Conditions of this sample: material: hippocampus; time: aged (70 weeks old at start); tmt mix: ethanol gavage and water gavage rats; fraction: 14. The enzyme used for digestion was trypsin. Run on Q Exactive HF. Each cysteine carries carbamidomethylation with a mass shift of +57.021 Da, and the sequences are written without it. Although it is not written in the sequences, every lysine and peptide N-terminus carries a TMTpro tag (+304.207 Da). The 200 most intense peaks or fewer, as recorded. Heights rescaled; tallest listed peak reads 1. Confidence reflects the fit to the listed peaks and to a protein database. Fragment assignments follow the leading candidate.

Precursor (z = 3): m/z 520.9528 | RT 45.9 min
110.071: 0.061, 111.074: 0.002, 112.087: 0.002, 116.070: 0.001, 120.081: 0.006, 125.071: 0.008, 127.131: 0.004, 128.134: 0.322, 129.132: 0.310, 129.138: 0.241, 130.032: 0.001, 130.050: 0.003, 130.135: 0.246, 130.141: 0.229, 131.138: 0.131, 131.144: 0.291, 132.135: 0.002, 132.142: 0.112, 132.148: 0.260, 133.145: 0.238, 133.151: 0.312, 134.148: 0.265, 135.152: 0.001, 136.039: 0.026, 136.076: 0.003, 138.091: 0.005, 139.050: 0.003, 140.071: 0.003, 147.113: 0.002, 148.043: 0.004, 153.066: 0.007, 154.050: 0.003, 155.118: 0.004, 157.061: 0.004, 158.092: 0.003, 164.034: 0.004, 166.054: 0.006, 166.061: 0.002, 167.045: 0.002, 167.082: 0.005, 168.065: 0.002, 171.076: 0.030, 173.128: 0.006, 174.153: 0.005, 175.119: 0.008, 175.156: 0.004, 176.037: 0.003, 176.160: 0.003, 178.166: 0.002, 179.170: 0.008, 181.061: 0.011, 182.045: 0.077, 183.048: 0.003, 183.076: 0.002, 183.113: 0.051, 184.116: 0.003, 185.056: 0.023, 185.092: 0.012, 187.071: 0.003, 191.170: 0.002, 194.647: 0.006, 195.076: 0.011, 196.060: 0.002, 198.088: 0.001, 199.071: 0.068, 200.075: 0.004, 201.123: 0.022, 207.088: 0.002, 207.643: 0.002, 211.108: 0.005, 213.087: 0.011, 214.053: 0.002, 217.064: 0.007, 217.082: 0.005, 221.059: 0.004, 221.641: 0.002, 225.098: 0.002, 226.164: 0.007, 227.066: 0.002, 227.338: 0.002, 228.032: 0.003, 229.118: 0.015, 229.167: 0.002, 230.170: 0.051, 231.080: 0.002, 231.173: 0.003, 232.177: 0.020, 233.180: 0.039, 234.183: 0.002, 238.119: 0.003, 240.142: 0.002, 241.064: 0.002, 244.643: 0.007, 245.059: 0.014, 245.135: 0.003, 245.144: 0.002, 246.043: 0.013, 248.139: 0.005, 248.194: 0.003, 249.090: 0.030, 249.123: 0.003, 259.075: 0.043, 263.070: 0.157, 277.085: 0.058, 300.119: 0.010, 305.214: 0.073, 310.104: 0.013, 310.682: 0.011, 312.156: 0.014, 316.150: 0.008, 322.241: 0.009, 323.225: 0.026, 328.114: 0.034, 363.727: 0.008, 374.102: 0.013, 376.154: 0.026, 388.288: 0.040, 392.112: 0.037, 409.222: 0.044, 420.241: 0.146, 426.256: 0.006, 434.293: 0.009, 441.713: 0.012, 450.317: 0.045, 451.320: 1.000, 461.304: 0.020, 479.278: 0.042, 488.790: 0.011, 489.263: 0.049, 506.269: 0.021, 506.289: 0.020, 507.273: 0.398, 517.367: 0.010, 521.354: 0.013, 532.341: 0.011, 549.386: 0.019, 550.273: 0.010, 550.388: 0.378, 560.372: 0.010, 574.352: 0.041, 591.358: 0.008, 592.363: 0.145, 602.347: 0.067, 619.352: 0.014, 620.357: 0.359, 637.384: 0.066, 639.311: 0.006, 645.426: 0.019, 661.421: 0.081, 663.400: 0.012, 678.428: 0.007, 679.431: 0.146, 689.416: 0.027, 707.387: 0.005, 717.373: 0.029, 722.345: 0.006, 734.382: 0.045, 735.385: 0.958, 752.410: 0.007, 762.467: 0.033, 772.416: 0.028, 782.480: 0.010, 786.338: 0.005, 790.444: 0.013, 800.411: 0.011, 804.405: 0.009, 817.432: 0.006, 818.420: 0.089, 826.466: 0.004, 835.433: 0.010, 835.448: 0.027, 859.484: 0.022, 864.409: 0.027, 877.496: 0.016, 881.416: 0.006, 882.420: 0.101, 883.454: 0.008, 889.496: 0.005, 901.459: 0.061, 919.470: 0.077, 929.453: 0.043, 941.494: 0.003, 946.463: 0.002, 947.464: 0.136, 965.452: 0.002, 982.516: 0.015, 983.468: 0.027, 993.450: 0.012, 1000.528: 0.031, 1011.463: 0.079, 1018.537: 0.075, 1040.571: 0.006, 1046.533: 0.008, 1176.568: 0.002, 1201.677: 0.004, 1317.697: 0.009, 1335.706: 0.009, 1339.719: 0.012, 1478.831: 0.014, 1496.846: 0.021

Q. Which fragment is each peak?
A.
tag reporter: 127.131
tag reporter: 128.134
tag reporter: 129.132
tag reporter: 129.138
tag reporter: 130.135
tag reporter: 130.141
tag reporter: 131.138
tag reporter: 131.144
tag reporter: 132.135
tag reporter: 132.142
tag reporter: 132.148
tag reporter: 133.145
tag reporter: 133.151
tag reporter: 134.148
tag reporter: 135.152
internal SL-CO: 173.128
internal SL-H2O: 183.113
internal SL-H2O 13C: 184.116
internal SL: 201.123
y1 2+: 226.164
internal LD: 229.118
internal M(+15.99)E-CO: 249.090
internal M(+15.99)E-H2O: 259.075
internal DM(+15.99): 263.070
internal M(+15.99)E: 277.085
intact tag: 305.214
internal SLD: 316.150
internal DM(+15.99)E-H2O: 374.102
internal LDM(+15.99): 376.154
internal DM(+15.99)E: 392.112
b1: 420.241
y1-NH3: 434.293
y1: 451.320
a2: 479.278
b2-H2O: 489.263
b2: 507.273
y2: 550.388
a3: 592.363
b3-H2O: 602.347
b3: 620.357
y3-H2O: 661.421
y3: 679.431
a4: 707.387
b4-H2O: 717.373
b4: 735.385
y4-CH4SO: 762.467
b5-CH4SO: 818.420
y4: 826.466
b5-H2O: 864.409
y5-CH4SO: 877.496
b5: 882.420
y5: 941.494
b6-CH4SO: 947.464
a6: 983.468
b6-H2O: 993.450
b6: 1011.463
b7-CH4SO: 1046.533

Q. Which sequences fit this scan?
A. DSLDM(+15.99)EVK
Match probability: 0.99

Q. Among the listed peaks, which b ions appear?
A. b1, b2, b3, b4, b5 and b6.

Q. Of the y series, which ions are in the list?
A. y1, y2, y3, y4 and y5.

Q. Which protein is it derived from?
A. Endophilin-A1 (Sh3gl2, O35179), residues 129 to 136.